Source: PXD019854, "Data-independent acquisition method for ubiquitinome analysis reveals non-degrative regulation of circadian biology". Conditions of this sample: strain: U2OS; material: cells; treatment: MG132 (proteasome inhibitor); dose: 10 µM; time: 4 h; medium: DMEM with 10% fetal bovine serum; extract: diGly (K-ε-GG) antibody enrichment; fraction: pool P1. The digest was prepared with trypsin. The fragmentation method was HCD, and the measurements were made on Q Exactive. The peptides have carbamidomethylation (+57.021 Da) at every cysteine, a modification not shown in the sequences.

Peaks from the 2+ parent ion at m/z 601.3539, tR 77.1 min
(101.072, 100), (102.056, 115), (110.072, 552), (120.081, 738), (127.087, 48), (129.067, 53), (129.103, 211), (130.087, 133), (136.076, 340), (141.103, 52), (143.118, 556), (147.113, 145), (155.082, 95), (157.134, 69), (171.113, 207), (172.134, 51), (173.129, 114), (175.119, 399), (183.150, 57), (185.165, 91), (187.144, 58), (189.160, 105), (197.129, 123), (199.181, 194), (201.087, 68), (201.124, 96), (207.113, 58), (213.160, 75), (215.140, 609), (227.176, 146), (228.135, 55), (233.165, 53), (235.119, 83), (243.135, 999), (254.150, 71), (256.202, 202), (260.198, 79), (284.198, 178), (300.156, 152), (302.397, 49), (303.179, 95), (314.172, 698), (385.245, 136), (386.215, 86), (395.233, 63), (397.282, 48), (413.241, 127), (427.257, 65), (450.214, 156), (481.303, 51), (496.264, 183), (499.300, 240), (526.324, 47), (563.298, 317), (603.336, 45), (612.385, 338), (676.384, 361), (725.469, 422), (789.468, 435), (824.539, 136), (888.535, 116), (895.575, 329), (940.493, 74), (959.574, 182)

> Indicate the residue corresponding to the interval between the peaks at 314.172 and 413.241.
Between the peaks lies a gap of 99.069, matching valine (V), for which the residue mass is 99.068.

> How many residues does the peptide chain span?
Number of residues: 10.

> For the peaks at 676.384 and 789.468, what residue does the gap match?
A residue mass of 113.084, that of leucine or isoleucine (L/I), matches the observed gap of 113.084.

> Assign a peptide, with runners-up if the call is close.
LEAVLLLM(ox)QR (prob. 99%)

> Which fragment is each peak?
101.072 -> Imm-Q, 102.056 -> Imm-E, 175.119 -> y1, 215.140 -> a2, 243.135 -> b2, 284.198 -> int. AVL, 300.156 -> int. EAV, 303.179 -> y2, 314.172 -> b3, 385.245 -> a4, 386.215 -> y3-CH4SO, 395.233 -> y6++, 397.282 -> int. AVLL, 413.241 -> b4, 450.214 -> y3, 499.300 -> y4-CH4SO, 526.324 -> b5, 563.298 -> y4, 612.385 -> y5-CH4SO, 676.384 -> y5, 725.469 -> y6-CH4SO, 789.468 -> y6, 824.539 -> y7-CH4SO, 888.535 -> y7, 895.575 -> y8-CH4SO, 959.574 -> y8